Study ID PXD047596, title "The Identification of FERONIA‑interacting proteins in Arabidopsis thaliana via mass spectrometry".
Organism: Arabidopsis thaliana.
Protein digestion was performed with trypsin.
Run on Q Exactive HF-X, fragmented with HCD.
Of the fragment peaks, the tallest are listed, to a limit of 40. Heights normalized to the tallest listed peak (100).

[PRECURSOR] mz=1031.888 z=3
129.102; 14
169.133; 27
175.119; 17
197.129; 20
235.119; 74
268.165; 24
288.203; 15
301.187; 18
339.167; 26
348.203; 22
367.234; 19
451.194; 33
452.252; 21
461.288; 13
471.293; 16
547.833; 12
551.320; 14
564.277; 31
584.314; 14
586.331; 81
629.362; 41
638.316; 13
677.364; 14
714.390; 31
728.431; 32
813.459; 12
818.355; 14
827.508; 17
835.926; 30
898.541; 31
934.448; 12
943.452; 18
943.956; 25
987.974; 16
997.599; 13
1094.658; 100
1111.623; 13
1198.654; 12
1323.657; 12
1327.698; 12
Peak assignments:
y3 301.187
y5 471.293
y7 629.362
y8 728.431
y9 827.508
y10 898.541
y11 997.599
y12 1094.658
y12++ 547.833
b4 451.194
b5 564.277
b6 677.364
b16++ 943.956
y1-H2O 129.102
internal PVA 268.165
internal PHI 348.203
internal PVAV 367.234
internal PHIL 461.288
Top hit: TDPHILTYKPESFELDIPVAVVGTGLGPK
Confidence: good, 90%
Monoisotopic mass: 3092.6434 Da; Bond coverage: 12 of 28; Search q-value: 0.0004; Neutral mass: 3092.642 Da